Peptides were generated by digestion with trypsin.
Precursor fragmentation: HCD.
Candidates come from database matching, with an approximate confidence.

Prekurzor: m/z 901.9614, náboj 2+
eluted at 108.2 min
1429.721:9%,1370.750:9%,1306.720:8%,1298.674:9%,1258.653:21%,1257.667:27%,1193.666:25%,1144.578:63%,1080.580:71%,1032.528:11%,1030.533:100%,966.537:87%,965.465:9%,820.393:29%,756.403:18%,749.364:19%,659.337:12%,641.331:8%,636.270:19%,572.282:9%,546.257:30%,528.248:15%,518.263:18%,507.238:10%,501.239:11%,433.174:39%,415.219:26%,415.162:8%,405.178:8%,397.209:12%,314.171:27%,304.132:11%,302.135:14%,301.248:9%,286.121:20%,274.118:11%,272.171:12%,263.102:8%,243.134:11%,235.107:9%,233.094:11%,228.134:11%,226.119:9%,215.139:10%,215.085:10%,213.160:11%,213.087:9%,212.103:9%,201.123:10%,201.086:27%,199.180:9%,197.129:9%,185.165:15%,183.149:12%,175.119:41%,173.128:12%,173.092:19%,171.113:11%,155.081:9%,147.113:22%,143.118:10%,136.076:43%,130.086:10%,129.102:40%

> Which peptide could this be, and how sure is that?
MTAELINPIAIEQGM(ox)R
Probability correct: 99%

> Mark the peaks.
1030.533 [y9] | 966.537 [y9-CH4SO] | 1080.580 [y10-CH4SO] | 1144.578 [y10] | 175.119 [y1] | 433.174 [b4] | 546.257 [b5] | 820.393 [y7] | 314.171 [int(AEL)] | 1257.667 [y11] | 415.219 [int(TAEL)] | 1193.666 [y11-CH4SO] | 286.121 [b3-H2O] | 636.270 [y5] | 749.364 [y6] | 518.263 [a5] | 756.403 [y7-CH4SO] | 528.248 [b5-H2O] | 302.135 [int(TAE)] | 659.337 [b6] | 304.132 [b3] | 233.094 [b2] | 215.085 [b2-H2O] | 507.238 [y4] | 572.282 [y5-CH4SO] | 1370.750 [y12] | 415.162 [b4-H2O] | 641.331 [b6-H2O] | 405.178 [a4]

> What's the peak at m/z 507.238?
m/z 507.238, ion y4, the last 4 residues (QGMR), charge 1+.

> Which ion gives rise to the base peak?
The signal at m/z 1030.533 is annotated y9: the last 9 residues (PIAIEQGMR), charge 1+.

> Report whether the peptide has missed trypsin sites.
It has none.